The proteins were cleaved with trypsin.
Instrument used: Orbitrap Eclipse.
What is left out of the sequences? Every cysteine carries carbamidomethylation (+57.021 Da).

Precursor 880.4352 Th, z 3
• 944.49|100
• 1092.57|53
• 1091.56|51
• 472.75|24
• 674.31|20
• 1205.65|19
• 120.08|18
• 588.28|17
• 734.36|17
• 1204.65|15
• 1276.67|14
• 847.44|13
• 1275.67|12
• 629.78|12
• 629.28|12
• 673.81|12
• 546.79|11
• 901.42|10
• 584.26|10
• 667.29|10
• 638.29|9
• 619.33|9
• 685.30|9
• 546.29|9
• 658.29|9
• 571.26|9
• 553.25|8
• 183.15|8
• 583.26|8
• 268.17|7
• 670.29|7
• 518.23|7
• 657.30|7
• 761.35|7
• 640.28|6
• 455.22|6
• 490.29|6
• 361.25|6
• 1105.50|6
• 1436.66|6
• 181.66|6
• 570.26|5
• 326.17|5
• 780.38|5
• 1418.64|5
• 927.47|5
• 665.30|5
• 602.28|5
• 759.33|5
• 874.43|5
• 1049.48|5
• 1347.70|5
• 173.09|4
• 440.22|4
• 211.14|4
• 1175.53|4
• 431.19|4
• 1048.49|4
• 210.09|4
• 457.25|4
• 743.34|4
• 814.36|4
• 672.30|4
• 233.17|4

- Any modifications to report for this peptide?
  No modification to report.

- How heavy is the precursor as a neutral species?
  That works out to 2638.284 Da: (m/z − 1.00728) × 3.

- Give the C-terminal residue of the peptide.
  Lysine [K].

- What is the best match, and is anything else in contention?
  ATLGNMSPEFGSTAAIFPIDEETIK
Posterior probability: 0.99

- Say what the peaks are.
  * 120.08 = Imm-F
* 173.09 = b2
* 183.15 = internal PI-CO
* 211.14 = internal PI
* 268.17 = b3-H2O
* 326.17 = internal PID
* 361.25 = y3
* 431.19 = internal PEFG
* 440.22 = b5-NH3
* 455.22 = internal PIDE
* 457.25 = b5
* 472.75 = y8++
* 490.29 = y4
* 518.23 = internal PEFGS
* 546.29 = y9++
* 546.79 = y9++ isotope
* 570.26 = b6-H2O
* 571.26 = b6-NH3
* 584.26 = internal PIDEE
* 588.28 = b6
* 619.33 = y5
* 657.30 = b7-H2O
* 658.29 = b7-NH3
* 685.30 = internal PIDEET
* 734.36 = y6
* 847.44 = y7
* 874.43 = precursor-H2O+++
* 901.42 = b9
* 927.47 = y8-NH3
* 944.49 = y8
* 1048.49 = b10
* 1091.56 = y9
* 1092.57 = y9 isotope
* 1105.50 = b11
* 1204.65 = y10
* 1205.65 = y10 isotope
* 1275.67 = y11
* 1276.67 = y11 isotope
* 1418.64 = b15-NH3

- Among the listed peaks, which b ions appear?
  b2, b5, b6, b9, b10 and b11.